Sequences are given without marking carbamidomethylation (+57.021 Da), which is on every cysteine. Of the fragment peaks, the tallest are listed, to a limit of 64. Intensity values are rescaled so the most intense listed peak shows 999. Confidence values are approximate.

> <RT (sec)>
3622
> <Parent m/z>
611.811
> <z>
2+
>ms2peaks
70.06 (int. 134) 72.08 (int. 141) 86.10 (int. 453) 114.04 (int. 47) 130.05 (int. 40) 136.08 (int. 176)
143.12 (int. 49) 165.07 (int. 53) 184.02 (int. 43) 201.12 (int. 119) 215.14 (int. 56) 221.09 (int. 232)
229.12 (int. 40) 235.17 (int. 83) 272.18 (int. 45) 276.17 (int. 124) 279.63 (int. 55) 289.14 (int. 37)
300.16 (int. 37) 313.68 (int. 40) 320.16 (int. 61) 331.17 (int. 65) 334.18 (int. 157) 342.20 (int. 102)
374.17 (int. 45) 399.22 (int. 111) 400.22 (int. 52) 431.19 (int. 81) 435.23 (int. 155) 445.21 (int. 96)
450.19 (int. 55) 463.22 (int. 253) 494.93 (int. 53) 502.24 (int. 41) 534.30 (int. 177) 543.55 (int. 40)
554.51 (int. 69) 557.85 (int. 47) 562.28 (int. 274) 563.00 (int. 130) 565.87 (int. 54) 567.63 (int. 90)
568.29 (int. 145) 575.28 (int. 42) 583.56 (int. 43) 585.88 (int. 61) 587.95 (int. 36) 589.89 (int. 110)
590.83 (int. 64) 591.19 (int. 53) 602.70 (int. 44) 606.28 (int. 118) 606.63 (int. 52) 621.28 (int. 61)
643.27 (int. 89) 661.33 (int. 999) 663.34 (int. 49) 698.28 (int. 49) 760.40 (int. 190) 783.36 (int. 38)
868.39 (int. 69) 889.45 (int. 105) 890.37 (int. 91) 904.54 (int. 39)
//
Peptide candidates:
1. YGLEVPEYPR | 0.99
PTMs: none
Matched intensity: 53%
Cleavages seen: 5 of 9
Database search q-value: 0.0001
Protein match: 1,2-phenylacetyl-CoA epoxidase subunit A (paaA, I3RB89)
Observed mass: 1221.607 Da
Order taken from the database: Y1-G2, P6-E7, Y8-R10
Marked peaks: 661.33 y5, 86.10 immonium L/I, 562.28 b5, 463.22 b4, 221.09 b2, 760.40 y6, 136.08 immonium Y, 334.18 b3, 435.23 y3, 72.08 immonium V, 399.22 internal GLEV, 889.45 y7, 342.20 internal LEV, 445.21 b4-18, 331.17 y5(2+), 229.12 internal EV, 300.16 internal GLE

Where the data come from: The sample is from Haloferax mediterranei ATCC 33500. Experimental condition: strain: R-4 (ATCC 33500); material: membrane fraction (detergent micelles); genotype: wild type; treatment: anaerobic with 50 mM nitrate (denitrifying); time: 6 days anaerobic incubation; medium: 20% salt water with 0.5% yeast extract; extract: Triton X-100 solubilised membrane proteins; method: reversed-phase peptide LC, positive ESI QTOF, Auto MS/MS. Digestion of the proteins employed trypsin. The data were collected using CID fragmentation.